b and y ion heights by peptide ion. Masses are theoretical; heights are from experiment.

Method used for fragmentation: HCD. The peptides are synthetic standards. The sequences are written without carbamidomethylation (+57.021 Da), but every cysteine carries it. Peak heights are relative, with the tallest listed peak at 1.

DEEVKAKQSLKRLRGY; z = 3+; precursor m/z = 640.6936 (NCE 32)
moz=182.081 intensity=0.02 id=y1
moz=245.077 intensity=0.42 id=b2
moz=374.119 intensity=0.49 id=b3
moz=396.746 intensity=0.01 id=y6++
moz=473.188 intensity=0.06 id=b4
moz=496.804 intensity=0.02 id=y8++
moz=560.833 intensity=0.09 id=y9++
moz=624.880 intensity=0.24 id=y10++
moz=660.399 intensity=0.84 id=y11++
moz=672.320 intensity=0.02 id=b6
moz=724.446 intensity=1.00 id=y12++
moz=773.981 intensity=0.42 id=y13++
moz=838.502 intensity=0.29 id=y14++

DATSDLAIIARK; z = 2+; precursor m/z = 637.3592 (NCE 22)
moz=147.113 intensity=0.17 id=y1
moz=187.071 intensity=0.15 id=b2
moz=288.119 intensity=0.26 id=b3
moz=303.214 intensity=0.16 id=y2
moz=374.251 intensity=0.35 id=y3
moz=375.151 intensity=0.08 id=b4
moz=392.774 intensity=0.03 id=y7++
moz=487.335 intensity=0.67 id=y4
moz=490.178 intensity=0.34 id=b5
moz=493.803 intensity=0.32 id=y9++
moz=544.327 intensity=1.00 id=y10++
moz=564.306 intensity=0.16 id=b11++
moz=579.846 intensity=0.96 id=y11++
moz=600.419 intensity=0.64 id=y5
moz=603.262 intensity=0.31 id=b6
moz=671.456 intensity=0.84 id=y6
moz=674.299 intensity=0.42 id=b7
moz=784.540 intensity=0.47 id=y7
moz=787.383 intensity=0.28 id=b8
moz=899.567 intensity=0.25 id=y8
moz=986.599 intensity=0.37 id=y9
moz=1127.605 intensity=0.13 id=b11

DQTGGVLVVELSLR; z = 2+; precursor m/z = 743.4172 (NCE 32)
moz=175.119 intensity=0.07 id=y1
moz=244.093 intensity=0.44 id=b2
moz=288.203 intensity=0.04 id=y2
moz=345.140 intensity=0.09 id=b3
moz=375.235 intensity=0.11 id=y3
moz=459.183 intensity=0.06 id=b5
moz=488.319 intensity=0.15 id=y4
moz=558.252 intensity=0.07 id=b6
moz=617.362 intensity=0.22 id=y5
moz=671.336 intensity=0.04 id=b7
moz=716.430 intensity=0.57 id=y6
moz=770.404 intensity=0.03 id=b8
moz=815.499 intensity=0.58 id=y7
moz=928.583 intensity=1.00 id=y8
moz=1027.651 intensity=0.15 id=y9
moz=1084.672 intensity=0.27 id=y10
moz=1141.694 intensity=0.59 id=y11
moz=1242.742 intensity=0.62 id=y12

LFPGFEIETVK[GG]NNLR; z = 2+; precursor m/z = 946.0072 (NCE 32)
moz=175.119 intensity=0.11 id=y1
moz=261.160 intensity=0.10 id=b2
moz=288.203 intensity=0.05 id=y2
moz=402.246 intensity=0.09 id=y3
moz=415.234 intensity=0.02 id=b4
moz=516.289 intensity=0.36 id=y4
moz=691.345 intensity=0.04 id=b6
moz=738.894 intensity=0.05 id=y11++
moz=758.427 intensity=0.44 id=y5
moz=815.931 intensity=1.00 id=y13++
moz=857.495 intensity=0.26 id=y6
moz=889.465 intensity=0.09 id=y14++
moz=958.543 intensity=0.64 id=y7
moz=1087.585 intensity=0.97 id=y8
moz=1200.670 intensity=0.59 id=y9
moz=1329.712 intensity=0.33 id=y10
moz=1476.781 intensity=0.11 id=y11
moz=1533.802 intensity=0.14 id=y12
moz=1630.855 intensity=0.21 id=y13

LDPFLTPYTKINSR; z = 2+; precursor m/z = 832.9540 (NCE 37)
moz=175.119 intensity=0.15 id=y1
moz=229.118 intensity=0.03 id=b2
moz=262.151 intensity=0.06 id=y2
moz=326.171 intensity=0.05 id=b3
moz=376.194 intensity=0.05 id=y3
moz=441.246 intensity=0.08 id=y7++
moz=473.239 intensity=0.07 id=b4
moz=489.278 intensity=0.06 id=y4
moz=489.772 intensity=0.10 id=y8++
moz=540.296 intensity=0.03 id=y9++
moz=586.324 intensity=0.04 id=b5
moz=617.373 intensity=0.06 id=y5
moz=670.372 intensity=0.01 id=y11++
moz=687.371 intensity=0.02 id=b6
moz=718.421 intensity=0.09 id=y6
moz=718.898 intensity=0.02 id=y12++
moz=881.484 intensity=0.08 id=y7
moz=978.537 intensity=1.00 id=y8
moz=1079.584 intensity=0.36 id=y9
moz=1192.668 intensity=0.20 id=y10
moz=1339.737 intensity=0.06 id=y11
moz=1436.790 intensity=0.04 id=y12

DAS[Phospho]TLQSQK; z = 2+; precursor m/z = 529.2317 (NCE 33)
moz=147.113 intensity=1.00 id=y1
moz=187.071 intensity=0.25 id=b2
moz=275.171 intensity=0.07 id=y2
moz=354.070 intensity=0.06 id=b3
moz=362.203 intensity=0.57 id=y3
moz=471.718 intensity=0.53 id=y8++
moz=490.262 intensity=0.48 id=y4
moz=603.346 intensity=0.48 id=y5
moz=871.392 intensity=0.27 id=y7
moz=942.429 intensity=0.08 id=y8

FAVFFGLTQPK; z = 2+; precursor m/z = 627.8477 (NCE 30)
moz=147.113 intensity=0.04 id=y1
moz=219.113 intensity=1.00 id=b2
moz=244.166 intensity=0.31 id=y2
moz=318.181 intensity=0.45 id=b3
moz=372.224 intensity=0.06 id=y3
moz=395.727 intensity=0.03 id=y7++
moz=465.250 intensity=0.11 id=b4
moz=469.261 intensity=0.03 id=y8++
moz=473.272 intensity=0.15 id=y4
moz=586.356 intensity=0.09 id=y5
moz=643.377 intensity=0.67 id=y6
moz=790.446 intensity=0.83 id=y7
moz=937.514 intensity=0.84 id=y8
moz=1036.583 intensity=0.32 id=y9
moz=1107.620 intensity=0.10 id=y10

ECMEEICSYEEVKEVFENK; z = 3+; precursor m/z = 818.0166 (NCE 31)
moz=147.113 intensity=0.33 id=y1
moz=261.156 intensity=0.56 id=y2
moz=290.081 intensity=0.74 id=b2
moz=390.198 intensity=0.13 id=y3
moz=421.121 intensity=0.12 id=b3
moz=537.267 intensity=0.48 id=y4
moz=550.164 intensity=0.17 id=b4
moz=636.335 intensity=0.20 id=y5
moz=707.348 intensity=0.10 id=y11++
moz=750.864 intensity=0.23 id=y12++
moz=765.378 intensity=0.33 id=y6
moz=830.880 intensity=1.00 id=y13++
moz=887.422 intensity=0.49 id=y14++
moz=893.473 intensity=0.43 id=y7
moz=951.943 intensity=0.48 id=y15++
moz=992.541 intensity=0.19 id=y8
moz=1016.464 intensity=0.39 id=y16++
moz=1081.985 intensity=0.30 id=y17++
moz=1121.584 intensity=0.19 id=y9
moz=1250.626 intensity=0.26 id=y10
moz=1413.690 intensity=0.17 id=y11
moz=1500.722 intensity=0.23 id=y12
moz=1660.752 intensity=0.12 id=y13